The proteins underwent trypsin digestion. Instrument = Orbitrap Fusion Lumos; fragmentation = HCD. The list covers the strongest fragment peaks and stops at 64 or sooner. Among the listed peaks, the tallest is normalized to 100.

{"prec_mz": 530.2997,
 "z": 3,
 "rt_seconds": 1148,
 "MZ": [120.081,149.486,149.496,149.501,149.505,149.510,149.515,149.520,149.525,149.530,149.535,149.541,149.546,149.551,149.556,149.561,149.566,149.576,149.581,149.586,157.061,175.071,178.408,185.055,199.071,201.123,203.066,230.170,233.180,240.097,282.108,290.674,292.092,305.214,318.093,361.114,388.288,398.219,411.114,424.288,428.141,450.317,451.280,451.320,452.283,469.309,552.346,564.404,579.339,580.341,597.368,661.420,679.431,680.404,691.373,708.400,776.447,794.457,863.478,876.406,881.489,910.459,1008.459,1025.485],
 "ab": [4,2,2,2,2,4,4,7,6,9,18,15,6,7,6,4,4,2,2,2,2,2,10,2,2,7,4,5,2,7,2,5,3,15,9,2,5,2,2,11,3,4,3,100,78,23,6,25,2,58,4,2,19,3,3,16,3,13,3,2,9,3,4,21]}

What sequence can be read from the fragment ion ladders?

Charge 3+ and m/z 530.2997 put the neutral mass of the precursor at 1587.877 Da.

y series | from C-terminus | start H2O + H+ (19.018):
y1 451.320: +432.302 = K(+304.21)
y2 564.404: +113.084 = L/I
y3 679.431: +115.027 = D
y4 794.457: +115.026 = D
y5 881.489: +87.032 = S
Last y -> MH+ (whole peptide): 707.40 = a gap (residues unknown)

The b ladder begins at 1.007 (a proton) and is read from the N-terminus:
b1 452.283: +451.276 = F with the terminal +304.21
b2 580.341: +128.058 = Q
b3 708.400: +128.059 = Q
b5 910.459: +202.059 = possibly A + M, or D + S (order not shown)
b6 1025.485: +115.026 = D
From the last b ion to the whole peptide (MH+ - H2O): 545.39 = possibly K(+304.21) + L/I (order not shown)

We match the spectrum to [TMTpro]-FQQSDDLK[TMTpro], calculated mass 1587.875 Da. The steps do not tell L from I, so the letters chosen there are not shown by the ladders.

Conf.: 0.99
Assignments: 451.320: y1, 452.283: b1, 580.341: b2, 564.404: y2, 1025.485: b6, 679.431: y3, 708.400: b3, 305.214: tag ion, 794.457: y4, 424.288: a1, 318.093: int. SDD, 881.489: y5, 552.346: a2, 203.066: int. SD, 1008.459: b6-NH3, 120.081: imm F, 910.459: b5, 863.478: y5-H2O, 691.373: b3-NH3, 680.404: a3, 776.447: y4-H2O, 661.420: y3-H2O, 185.055: int. SD-H2O, 175.071: int. SD-CO